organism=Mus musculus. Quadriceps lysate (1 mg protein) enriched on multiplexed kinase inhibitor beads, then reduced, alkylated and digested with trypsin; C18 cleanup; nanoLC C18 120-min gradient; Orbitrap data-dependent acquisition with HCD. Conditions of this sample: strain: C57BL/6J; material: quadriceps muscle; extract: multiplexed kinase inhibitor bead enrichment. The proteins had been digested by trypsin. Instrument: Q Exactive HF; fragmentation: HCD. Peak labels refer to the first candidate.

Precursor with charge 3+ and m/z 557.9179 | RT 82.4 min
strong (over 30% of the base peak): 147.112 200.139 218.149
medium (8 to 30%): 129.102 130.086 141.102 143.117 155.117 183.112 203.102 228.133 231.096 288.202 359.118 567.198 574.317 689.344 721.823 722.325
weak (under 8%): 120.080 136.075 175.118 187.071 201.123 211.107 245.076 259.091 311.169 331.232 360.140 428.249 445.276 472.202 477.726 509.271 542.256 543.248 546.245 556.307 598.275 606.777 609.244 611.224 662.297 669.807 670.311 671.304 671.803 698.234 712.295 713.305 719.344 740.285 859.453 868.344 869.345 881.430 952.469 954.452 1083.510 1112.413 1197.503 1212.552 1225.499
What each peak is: no ion series assigned
Possible peptides: no confident match
Observed mass: 1670.732 Da